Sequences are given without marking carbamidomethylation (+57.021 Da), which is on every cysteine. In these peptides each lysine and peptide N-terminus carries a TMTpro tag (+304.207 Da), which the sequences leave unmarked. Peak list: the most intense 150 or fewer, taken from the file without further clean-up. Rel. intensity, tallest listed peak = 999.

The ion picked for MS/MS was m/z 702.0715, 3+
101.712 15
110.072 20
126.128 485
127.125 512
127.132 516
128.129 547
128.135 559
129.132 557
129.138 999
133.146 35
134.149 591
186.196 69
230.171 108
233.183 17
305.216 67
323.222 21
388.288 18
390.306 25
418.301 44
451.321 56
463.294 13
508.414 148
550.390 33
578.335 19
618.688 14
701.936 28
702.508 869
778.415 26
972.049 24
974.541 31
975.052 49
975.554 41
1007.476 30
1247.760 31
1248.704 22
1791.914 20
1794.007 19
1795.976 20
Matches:
1. ICAENDKDVK (very high)
Modified residues: only the fixed ones
Chemical formula: C72[13C]21H157N17[15N]6O28S
Intensity explained: 76%
Bond coverage: 6 of 9
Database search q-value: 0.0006
Neutral mass: 2103.193 Da
Assigned peaks:
126.128 reporter
127.125 reporter
127.132 reporter
128.129 reporter
128.135 reporter
129.132 reporter
129.138 reporter
133.146 reporter
134.149 reporter
305.216 intact tag
390.306 a1
418.301 b1
451.321 y1
550.390 y2
578.335 b2
778.415 b4
1007.476 b6

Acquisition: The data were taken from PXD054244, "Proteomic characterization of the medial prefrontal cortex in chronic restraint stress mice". The sample is from Mus musculus. Sample details: material: medial prefrontal cortex. The protease used was trypsin. Acquisition instrument: Orbitrap Fusion Lumos.